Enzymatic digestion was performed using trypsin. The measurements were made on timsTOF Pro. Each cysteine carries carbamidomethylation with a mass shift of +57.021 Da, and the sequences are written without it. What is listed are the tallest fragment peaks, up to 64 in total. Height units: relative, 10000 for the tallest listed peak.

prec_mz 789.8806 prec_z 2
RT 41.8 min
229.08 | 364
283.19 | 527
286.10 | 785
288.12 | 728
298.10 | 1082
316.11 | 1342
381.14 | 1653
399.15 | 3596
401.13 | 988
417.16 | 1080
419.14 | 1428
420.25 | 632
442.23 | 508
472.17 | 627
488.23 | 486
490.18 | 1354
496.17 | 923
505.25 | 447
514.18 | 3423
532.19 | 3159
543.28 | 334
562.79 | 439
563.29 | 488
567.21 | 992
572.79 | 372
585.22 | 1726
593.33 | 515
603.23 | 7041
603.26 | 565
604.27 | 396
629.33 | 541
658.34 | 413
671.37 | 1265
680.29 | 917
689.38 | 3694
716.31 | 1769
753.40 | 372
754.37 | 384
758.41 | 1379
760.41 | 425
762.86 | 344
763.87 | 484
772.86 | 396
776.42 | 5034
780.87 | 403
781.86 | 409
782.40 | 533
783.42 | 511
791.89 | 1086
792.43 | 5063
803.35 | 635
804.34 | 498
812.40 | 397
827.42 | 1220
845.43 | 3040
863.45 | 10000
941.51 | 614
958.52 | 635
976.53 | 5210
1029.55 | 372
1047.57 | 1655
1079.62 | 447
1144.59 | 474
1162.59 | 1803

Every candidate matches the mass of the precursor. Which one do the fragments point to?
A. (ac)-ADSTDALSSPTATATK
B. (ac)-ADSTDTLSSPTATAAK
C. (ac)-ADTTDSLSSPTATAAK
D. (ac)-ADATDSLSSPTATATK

Final answer: A, (ac)-ADSTDALSSPTATATK. b and y ions that find a matching peak: 14 for A, 6 for B, 1 for C and 9 for D.

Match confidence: high
Identified fragments: b2 at 229.08; a3 at 288.12; b3-H2O at 298.10; b3 at 316.11; b4-H2O at 399.15; b4 at 417.16; int. DSTD at 419.14; y4 at 420.25; int. PTATA at 442.23; b5-H2O at 514.18; b5 at 532.19; int. PTATAT at 543.28; y12-H2O 2+ at 572.79; b6-H2O at 585.22; b6 at 603.23; y7-H2O at 671.37; y7 at 689.38; b7 at 716.31; y8-H2O at 758.41; y8 at 776.42; prec-H2O 2+ at 780.87; b8 at 803.35; y9-H2O at 845.43; y9 at 863.45; y10-H2O at 958.52; y10 at 976.53; y11-H2O at 1029.55; y11 at 1047.57; y12-H2O at 1144.59; y12 at 1162.59